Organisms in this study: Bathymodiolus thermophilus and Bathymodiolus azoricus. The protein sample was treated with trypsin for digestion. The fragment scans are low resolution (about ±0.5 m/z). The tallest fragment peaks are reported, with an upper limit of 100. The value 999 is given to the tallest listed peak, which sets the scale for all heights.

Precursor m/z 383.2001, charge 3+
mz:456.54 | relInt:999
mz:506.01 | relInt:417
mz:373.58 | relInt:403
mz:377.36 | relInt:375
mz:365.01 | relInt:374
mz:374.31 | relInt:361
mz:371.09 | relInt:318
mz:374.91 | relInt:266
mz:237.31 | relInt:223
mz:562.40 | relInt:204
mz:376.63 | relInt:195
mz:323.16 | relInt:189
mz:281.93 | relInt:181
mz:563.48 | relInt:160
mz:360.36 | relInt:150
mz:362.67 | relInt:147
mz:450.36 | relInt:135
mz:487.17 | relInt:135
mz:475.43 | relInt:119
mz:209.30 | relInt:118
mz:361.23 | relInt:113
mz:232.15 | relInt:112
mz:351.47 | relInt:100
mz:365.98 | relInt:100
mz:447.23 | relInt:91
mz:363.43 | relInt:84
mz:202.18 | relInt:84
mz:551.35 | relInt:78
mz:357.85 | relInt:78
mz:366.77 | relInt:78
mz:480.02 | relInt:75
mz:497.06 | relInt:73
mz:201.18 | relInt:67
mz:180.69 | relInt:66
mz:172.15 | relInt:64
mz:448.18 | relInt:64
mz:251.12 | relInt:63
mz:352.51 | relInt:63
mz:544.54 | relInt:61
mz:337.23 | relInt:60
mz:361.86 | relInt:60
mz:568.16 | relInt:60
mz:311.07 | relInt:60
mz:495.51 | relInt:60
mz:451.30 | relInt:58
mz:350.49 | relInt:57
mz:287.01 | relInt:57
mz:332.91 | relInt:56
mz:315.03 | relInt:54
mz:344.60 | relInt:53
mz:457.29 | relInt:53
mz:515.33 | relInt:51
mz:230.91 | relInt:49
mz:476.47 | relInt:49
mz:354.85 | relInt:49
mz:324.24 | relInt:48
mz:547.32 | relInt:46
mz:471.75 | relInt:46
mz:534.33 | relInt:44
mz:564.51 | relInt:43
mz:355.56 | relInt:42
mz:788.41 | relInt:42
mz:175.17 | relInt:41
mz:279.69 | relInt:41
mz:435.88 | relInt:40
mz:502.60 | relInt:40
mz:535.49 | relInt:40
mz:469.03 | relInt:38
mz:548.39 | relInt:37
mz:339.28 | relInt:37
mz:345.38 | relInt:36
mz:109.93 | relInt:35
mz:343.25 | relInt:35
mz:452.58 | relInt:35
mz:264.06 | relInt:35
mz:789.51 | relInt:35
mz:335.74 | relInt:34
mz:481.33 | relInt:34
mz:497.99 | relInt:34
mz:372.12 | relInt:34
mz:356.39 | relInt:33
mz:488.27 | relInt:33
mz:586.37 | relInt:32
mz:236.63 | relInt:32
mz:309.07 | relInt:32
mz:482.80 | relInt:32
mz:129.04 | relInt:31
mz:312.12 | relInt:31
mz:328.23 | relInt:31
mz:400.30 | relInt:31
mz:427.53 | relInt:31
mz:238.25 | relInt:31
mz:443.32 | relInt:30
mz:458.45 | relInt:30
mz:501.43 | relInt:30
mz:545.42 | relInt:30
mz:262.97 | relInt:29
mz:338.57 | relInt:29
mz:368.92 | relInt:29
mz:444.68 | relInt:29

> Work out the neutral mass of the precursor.
(m/z − 1.00728) × 3 = 1146.578 Da.

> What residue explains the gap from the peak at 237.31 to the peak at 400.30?
The distance between the peaks is 162.99, which fits the residue mass of tyrosine (Y), 163.06.

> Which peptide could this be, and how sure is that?
HVYSVSDKGR
Chance of being right: 99%

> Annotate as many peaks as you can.
y1+ at 175.17, a2+ at 209.30, y2+ at 232.15, b2+ at 237.31, y5++ at 281.93, y3+ at 360.36, y7++ at 374.91, precursor-H2O+++ at 377.36, b3+ at 400.30, y8++ at 456.54, y4+ at 475.43, y4+ isotope at 476.47, b4+ or b9++ at 487.17, y9++ at 506.01, y5+ at 562.40, b5+ at 586.37, b7+ at 788.41

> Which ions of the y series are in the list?
y1, y2, y3, y4, y5, y7, y8 and y9.

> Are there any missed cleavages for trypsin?
1, located after K8.

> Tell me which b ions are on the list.
b2, b3, b5 and b7.